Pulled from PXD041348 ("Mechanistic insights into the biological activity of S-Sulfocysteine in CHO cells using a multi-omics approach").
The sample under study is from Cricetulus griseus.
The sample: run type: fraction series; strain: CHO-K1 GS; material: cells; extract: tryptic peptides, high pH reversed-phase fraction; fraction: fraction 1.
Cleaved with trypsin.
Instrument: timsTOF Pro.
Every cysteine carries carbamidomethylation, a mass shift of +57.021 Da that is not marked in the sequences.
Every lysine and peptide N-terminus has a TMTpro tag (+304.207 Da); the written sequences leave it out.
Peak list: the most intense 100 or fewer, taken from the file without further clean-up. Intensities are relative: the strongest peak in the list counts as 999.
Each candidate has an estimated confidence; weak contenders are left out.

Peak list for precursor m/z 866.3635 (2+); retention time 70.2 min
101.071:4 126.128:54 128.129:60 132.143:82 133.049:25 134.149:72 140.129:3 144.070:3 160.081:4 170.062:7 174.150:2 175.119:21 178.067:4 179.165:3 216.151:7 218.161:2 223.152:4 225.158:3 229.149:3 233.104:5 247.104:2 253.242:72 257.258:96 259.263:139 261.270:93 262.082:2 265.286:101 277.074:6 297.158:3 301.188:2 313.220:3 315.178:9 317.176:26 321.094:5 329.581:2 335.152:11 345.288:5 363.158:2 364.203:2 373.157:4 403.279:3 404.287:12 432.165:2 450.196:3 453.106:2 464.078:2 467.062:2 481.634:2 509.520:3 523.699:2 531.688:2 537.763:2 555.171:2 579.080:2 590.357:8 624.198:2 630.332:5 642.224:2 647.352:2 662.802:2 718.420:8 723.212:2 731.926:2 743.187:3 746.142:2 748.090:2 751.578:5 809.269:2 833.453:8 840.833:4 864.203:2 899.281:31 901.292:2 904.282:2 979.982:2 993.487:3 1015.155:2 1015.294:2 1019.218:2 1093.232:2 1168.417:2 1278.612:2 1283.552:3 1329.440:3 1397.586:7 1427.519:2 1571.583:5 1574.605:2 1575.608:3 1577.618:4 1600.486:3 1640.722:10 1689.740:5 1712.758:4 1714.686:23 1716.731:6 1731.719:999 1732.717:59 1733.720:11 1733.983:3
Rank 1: VWQDCCEDCR - 0.90
PTMs: only the fixed ones
Formula: C63[13C]7H107N19[15N]2O24S3
Theoretical neutral mass: 1730.7136 Da
Source protein: Peroxidasin (Pxdn, G3HBI1)
Organism: Cricetulus griseus
Measured neutral mass: 1730.712 Da
Stretches of unproven order: C6-D8
Peak identities:
  1731.719 prec+
  132.143 reporter
  134.149 reporter
  128.129 reporter
  1732.717 prec+ 13C
  126.128 reporter
  899.281 y6+
  175.119 y1+
  404.287 b1+
  1733.720 prec+ 13C2
  335.152 y2+
  590.357 b2+
  833.453 b4+
  718.420 b3+
  1397.586 b8+
  101.071 imm. Q
  993.487 b5+
  432.165 y3-H2O+